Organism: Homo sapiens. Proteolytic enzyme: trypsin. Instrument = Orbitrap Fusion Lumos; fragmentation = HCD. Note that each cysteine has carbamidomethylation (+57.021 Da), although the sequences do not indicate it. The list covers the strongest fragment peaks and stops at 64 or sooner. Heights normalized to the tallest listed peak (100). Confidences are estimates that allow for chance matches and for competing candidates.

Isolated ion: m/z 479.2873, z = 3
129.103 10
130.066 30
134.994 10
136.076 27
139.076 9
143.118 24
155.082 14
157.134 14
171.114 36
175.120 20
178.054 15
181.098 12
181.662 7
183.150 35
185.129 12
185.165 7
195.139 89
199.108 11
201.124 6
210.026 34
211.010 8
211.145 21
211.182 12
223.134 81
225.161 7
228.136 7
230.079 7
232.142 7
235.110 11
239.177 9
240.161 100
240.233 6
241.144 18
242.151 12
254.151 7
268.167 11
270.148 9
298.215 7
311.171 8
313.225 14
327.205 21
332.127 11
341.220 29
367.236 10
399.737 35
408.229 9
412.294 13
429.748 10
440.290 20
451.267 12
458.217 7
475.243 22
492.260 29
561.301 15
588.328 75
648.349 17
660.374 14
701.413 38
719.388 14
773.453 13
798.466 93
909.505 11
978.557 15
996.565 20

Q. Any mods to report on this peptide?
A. No modification to report.

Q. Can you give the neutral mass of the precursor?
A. 1434.840 Da, from (m/z − 1.00728) × 3.

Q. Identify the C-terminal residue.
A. R, arginine.

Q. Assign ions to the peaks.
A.
ion	m/z
y1	175.12
y3	475.24
y4	588.33
y5	701.41
y6	798.47
y6(2+)	399.74
y8	996.57
b2	171.11
b4	341.22
b5	440.29
y3-17	458.22
y8-18	978.56
y12-17(2+)	660.37
a2	143.12
a4	313.23
a5	412.29
internal-AIG	242.15
internal-GVP	254.15
internal-IGVP	367.24

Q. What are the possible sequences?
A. VAIGVPTPIINWR (99%)